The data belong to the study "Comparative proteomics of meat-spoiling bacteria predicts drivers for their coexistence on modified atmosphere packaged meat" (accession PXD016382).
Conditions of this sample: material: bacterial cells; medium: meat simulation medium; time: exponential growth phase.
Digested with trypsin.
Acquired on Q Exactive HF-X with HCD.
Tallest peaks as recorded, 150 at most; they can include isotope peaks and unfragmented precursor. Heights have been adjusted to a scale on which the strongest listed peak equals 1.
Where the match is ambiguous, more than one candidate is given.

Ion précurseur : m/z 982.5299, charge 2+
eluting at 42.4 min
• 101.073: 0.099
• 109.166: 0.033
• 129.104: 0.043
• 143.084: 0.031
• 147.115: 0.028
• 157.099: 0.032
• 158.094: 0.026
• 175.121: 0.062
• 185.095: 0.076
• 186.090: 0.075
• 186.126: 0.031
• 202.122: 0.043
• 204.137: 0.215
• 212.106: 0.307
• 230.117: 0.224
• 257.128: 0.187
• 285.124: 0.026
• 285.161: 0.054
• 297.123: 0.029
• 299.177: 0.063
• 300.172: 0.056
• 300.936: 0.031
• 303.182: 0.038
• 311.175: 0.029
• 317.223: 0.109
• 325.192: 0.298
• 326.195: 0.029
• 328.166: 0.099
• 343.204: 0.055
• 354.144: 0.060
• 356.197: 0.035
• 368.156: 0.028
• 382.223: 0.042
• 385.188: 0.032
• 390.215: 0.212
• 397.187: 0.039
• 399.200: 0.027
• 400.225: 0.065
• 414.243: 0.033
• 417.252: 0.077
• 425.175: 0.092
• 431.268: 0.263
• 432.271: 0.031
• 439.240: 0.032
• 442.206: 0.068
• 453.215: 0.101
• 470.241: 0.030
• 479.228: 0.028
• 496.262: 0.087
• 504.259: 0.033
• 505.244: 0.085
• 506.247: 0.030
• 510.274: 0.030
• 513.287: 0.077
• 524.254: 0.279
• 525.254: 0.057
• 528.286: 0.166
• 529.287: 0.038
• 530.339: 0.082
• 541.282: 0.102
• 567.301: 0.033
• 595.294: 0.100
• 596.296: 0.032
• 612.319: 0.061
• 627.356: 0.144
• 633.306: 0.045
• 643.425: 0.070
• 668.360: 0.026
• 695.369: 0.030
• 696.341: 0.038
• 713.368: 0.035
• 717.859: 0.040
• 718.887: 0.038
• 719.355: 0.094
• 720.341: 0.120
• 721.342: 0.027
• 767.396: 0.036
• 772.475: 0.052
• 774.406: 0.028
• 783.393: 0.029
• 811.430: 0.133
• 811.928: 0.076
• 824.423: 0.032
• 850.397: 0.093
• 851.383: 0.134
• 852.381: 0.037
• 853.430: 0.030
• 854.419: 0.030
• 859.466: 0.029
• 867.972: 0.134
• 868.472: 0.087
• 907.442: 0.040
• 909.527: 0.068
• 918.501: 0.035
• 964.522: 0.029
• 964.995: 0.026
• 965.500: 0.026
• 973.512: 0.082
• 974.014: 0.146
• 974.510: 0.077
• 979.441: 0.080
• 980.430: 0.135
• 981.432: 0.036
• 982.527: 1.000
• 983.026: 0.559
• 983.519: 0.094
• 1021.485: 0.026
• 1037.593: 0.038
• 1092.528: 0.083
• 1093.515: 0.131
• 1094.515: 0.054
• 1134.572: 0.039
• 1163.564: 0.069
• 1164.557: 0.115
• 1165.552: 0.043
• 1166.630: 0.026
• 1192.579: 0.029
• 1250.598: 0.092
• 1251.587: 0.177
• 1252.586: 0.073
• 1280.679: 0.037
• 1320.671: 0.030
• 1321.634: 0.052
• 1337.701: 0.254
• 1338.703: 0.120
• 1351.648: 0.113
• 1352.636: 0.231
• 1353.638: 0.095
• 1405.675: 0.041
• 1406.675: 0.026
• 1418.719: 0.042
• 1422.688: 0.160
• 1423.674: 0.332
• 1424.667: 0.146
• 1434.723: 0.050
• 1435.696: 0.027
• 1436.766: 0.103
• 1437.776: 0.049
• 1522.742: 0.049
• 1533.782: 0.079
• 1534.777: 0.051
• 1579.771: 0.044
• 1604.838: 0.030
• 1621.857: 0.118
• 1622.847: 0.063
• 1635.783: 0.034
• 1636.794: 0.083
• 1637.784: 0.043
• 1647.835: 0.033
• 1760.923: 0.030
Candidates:
#1 (+57.02)-ATIGQVGNEQHELVNIGK: probable, 90%
PTMs: carbamidomethylation on the N-terminus | Chemical formula: C83H138N26O29 | Explained intensity: 52% | Cleavages seen: 17 of 17 | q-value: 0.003 | Protein: Large ribosomal subunit protein uL2 (rplB, A0A1D2JV97) | Protein positions: 191-208 | Protein's organism: Brochothrix thermosphacta | Neutral mass: 1963.045 Da | Residues the ladder does not order: none
Marked peaks: 147.115 y1+, 204.137 y2+, 317.223 y3+, 431.268 y4+, 530.339 y5+, 643.425 y6+, 772.475 y7+, 909.527 y8+, 1037.593 y9+, 1166.630 y10+, 1280.679 y11+, 1337.701 y12+, 1436.766 y13+, 718.887 y13++, 1621.857 y15+, 811.430 y15++, 867.972 y16++, 918.501 y17++, 230.117 b2+, 343.204 b3+, 400.225 b4+, 528.286 b5+, 627.356 b6+, 1192.579 b11+, 1321.634 b12+, 1434.723 b13+, 717.859 b13++, 1533.782 b14+, 767.396 b14++, 1647.835 b15+, 824.423 b15++, 1760.923 b16+, 129.104 y1-H2O+, 186.126 y2-H2O+, 414.243 y4-NH3+, 1320.671 y12-NH3+, 774.406 y14-NH3++, 1604.838 y15-NH3+, 859.466 y16-NH3++, 212.106 b2-H2O+, 325.192 b3-H2O+, 510.274 b5-H2O+, 101.073 a1+, 202.122 a2+, 973.512 prec-H2O++, 974.014 prec-NH3++, 982.527 prec++, 157.099 internal VG, 158.094 internal GQ-CO, 186.090 internal GQ, 285.161 internal GQV, 299.177 internal IGQ, 326.195 b3-H2O+ 13C, 432.271 y4+ 13C, 529.287 b5+ 13C, 811.928 y15++ 13C, 868.472 y16++ 13C, 974.510 prec-NH3++ 13C, 983.026 prec++ 13C, 983.519 prec++ 13C2, 1338.703 y12+ 13C, 1437.776 y13+ 13C, 1534.777 b14+ 13C, 1622.847 y15+ 13C